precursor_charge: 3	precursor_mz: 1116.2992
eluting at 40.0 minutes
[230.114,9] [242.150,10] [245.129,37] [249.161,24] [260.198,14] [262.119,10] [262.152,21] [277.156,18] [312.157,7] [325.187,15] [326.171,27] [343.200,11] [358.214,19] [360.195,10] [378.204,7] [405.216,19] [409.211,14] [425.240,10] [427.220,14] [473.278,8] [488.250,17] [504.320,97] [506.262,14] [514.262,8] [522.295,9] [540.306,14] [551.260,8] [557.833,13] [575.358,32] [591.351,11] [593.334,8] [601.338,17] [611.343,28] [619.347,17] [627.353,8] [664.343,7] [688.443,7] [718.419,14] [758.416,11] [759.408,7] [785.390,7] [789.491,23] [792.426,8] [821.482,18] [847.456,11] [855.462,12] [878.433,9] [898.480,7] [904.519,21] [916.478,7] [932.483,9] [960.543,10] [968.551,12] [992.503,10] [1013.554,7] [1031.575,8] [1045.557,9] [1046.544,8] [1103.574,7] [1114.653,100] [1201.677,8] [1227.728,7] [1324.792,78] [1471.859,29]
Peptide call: YLQTLVEIAAEKNSTTIFPIPIDTLAPFIK - 90%
Formula: C158H252N34O45
Theoretical neutral mass: 3345.8476 Da
Error: +8.4 ppm
Intensity explained: 73%
Cleavages seen: 18 of 29
Protein match: Protein QmcA (NITMOv2_0375, A0A0K2G754)
Species: Nitrospira moscoviensis
Precursor neutral mass: 3345.876 Da
Labelled peaks: y2 (260.198); y4 (504.320); y5 (575.358); y6 (688.443); y7 (789.491); y8 (904.519); y10 (1114.653); y10^2+ (557.833); y11 (1227.728); y12 (1324.792); y13 (1471.859); b2 (277.156); b3 (405.216); b4 (506.262); b5 (619.347); b6 (718.419); b7 (847.456); b8 (960.543); b9 (1031.575); b4-H2O (488.250); b5-H2O (601.338); a2 (249.161); a5 (591.351); int QT (230.114); int LQ (242.150); int FP (245.129); int LQT-H2O (325.187); int PID (326.171); int LQT (343.200); int IFP (358.214); int PIDT (427.220); int PIDTL (540.306); int PIDTLA (611.343)

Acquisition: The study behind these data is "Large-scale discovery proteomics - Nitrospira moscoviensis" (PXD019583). This sample is of Nitrospira moscoviensis origin. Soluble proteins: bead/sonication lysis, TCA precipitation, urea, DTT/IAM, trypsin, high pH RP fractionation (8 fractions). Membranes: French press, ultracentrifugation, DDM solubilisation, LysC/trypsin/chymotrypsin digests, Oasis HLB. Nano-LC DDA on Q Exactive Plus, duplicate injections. Recorded for this sample: strain: M-1; genome: NZ_CP011801.1; material: cells; medium: NOB mineral salts medium with nitrite; setting: membrane bioreactor, steady state; extract: membrane protein fraction (DDM solubilised). The proteins underwent trypsin digestion.